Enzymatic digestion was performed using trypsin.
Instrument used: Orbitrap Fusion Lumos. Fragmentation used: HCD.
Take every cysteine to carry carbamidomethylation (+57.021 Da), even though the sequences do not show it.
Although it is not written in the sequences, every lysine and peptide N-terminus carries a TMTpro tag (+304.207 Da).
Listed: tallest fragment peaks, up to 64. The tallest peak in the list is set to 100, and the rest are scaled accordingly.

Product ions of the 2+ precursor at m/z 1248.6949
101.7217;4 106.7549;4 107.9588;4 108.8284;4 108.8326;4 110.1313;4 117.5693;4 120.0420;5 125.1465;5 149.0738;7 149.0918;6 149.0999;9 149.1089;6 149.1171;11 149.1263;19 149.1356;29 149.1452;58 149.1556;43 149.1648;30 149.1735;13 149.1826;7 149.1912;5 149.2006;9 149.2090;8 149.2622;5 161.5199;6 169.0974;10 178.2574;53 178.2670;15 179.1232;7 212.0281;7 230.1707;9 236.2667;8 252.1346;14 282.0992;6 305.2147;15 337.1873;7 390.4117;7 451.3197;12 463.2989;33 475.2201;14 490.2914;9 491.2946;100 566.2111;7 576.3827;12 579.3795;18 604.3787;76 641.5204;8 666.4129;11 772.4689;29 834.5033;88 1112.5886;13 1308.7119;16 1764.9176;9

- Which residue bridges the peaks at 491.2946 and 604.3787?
  That is a gap of 113.0841, so it matches leucine or isoleucine (L/I) (residue mass 113.0841).

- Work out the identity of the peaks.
  451.3197 -> y1+ +K | 579.3795 -> y3+ +GA | 666.4129 -> y4+ +S | 834.5033 -> y6+ +PA | 1112.5886 -> y8+ +YD | 1308.7119 -> y10+ +PV | 491.2946 -> b1+ +W | 604.3787 -> b2+ +L | 772.4689 -> b4+ +PA | 463.2989 -> a1+ | 576.3827 -> a2+ | 169.0974 -> internal-PA | 337.1873 -> internal-PAPA | 475.2201 -> internal-PVYD | 305.2147 -> whole tag

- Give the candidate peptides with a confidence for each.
  WLPAPATFPVYDPASGAK (99%)

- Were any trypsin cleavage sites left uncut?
  There are none.

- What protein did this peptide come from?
  Succinate-semialdehyde dehydrogenase, mitochondrial (Aldh5a1, Q8BWF0), residues 57 to 74.

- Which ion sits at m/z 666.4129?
  The peak at m/z 666.4129 is y4+: the last 4 residues (SGAK), charge 1+.

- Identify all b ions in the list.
  b1, b2 and b4.